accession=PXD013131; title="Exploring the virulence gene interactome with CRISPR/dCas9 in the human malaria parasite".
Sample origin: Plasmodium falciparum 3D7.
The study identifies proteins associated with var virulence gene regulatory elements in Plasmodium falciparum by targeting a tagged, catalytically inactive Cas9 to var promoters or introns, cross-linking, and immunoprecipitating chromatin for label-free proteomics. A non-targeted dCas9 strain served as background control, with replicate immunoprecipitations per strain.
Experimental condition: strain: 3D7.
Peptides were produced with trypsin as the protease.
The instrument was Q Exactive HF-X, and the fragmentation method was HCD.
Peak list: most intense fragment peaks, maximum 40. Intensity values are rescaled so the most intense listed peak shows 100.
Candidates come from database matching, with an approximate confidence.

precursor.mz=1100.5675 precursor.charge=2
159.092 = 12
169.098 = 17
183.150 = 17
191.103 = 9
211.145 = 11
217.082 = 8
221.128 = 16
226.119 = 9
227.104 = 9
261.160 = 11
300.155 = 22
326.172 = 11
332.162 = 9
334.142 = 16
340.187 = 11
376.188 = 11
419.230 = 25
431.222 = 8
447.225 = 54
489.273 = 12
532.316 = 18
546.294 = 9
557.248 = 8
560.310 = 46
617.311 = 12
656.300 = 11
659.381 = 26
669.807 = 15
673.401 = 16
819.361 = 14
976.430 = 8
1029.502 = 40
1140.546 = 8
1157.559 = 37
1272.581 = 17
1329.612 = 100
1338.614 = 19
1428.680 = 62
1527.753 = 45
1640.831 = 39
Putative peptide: IADFIIVVGDQPIYSSGYSR
ID confidence: tentative, 50%
Also possible: IADFLIVVGDQPIYSSGYSR (tentative, 50%)
Observed mass: 2199.120 Da
Ion assignments for the leading candidate: {"y6": 656.300, "y7 +Y": 819.361, "y9 +PI": 1029.502, "y10 +Q": 1157.559, "y11 +D": 1272.581, "y12 +G": 1329.612, "y13 +V": 1428.680, "y14 +V": 1527.753, "y15 +I": 1640.831, "b3 +IAD": 300.155, "b4 +F": 447.225, "b5 +I": 560.310, "b6 +I": 673.401, "y10-NH3": 1140.546, "a4": 419.230, "a5": 532.316, "int. PI-CO": 183.150, "int. PI": 211.145, "int. QP": 226.119, "int. FI": 261.160, "int. ADF": 334.142, "int. DFI": 376.188, "int. DFII": 489.273}